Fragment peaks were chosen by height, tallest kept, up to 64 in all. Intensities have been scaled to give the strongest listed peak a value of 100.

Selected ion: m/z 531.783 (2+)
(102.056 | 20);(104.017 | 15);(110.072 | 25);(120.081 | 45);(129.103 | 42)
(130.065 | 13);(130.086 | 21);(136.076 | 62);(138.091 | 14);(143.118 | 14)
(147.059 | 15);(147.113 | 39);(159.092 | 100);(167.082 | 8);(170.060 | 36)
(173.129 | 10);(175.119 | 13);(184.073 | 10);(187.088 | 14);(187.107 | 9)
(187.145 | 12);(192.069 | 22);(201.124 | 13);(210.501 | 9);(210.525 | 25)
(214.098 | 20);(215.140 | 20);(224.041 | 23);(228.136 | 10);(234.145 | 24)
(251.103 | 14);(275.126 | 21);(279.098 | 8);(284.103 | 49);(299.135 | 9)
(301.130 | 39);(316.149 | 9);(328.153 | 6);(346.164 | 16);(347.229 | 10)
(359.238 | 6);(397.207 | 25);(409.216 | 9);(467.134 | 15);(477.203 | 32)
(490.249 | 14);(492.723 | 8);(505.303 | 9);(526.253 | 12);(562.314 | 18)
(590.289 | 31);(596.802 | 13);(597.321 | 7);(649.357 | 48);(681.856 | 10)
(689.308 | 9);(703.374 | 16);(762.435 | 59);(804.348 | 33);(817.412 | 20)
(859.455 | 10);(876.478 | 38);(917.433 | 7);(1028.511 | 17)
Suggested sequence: WNLSGSASLK
Est. probability: 0.99
Other contenders: none close
Molecular formula: C47H75N13O15
Calculated monoisotopic mass: 1061.5506 Da
Bond coverage: 7 of 9
Protein: Mannose-6-phosphate isomerase ManA (manA, O31646)
Fragment assignments:
129.103 y1-H2O
130.086 y1-NH3
147.113 y1
159.092 imm. W
284.103 b2-NH3
301.130 b2
347.229 y3
505.303 y5
562.314 y6
649.357 y7
762.435 y8
859.455 y9-NH3
876.478 y9

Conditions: Sample origin: Bacillus subtilis subsp. subtilis str. 168. Sample conditions: strain: 168. Digestion protease: trypsin. The instrument was Q Exactive.